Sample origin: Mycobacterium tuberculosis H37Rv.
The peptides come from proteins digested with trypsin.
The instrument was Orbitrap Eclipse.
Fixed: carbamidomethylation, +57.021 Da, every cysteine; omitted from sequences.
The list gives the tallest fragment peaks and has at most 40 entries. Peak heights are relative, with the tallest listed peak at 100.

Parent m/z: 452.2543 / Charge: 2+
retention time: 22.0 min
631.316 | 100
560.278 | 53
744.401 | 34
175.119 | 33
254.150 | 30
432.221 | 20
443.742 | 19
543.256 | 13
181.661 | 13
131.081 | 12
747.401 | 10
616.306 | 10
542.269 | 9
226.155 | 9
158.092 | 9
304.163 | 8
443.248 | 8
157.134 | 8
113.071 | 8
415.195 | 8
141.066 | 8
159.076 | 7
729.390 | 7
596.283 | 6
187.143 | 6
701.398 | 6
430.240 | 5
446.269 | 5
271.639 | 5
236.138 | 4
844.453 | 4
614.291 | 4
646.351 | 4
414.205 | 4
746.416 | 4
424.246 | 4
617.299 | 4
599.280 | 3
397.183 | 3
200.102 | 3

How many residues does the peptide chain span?
Peptide length = 8 residues.

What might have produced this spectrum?
RTAESALR
Reliability: high, 99%
Also possible: -

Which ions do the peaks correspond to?
  175.119 y1
  443.742 precursor-NH3^2+
  747.401 y7
  616.306 b6
  158.092 y1-NH3
  443.248 precursor-H2O^2+
  729.390 b7
  701.398 a7
  446.269 y4
  646.351 y6
  599.280 b6-NH3
Likely interfering peptide: GTLAQQER, 2+, precursor 451.74. Ions: b2 159.076, y2 304.163, y3 432.221, y4 560.278, y5 631.316, y6 744.401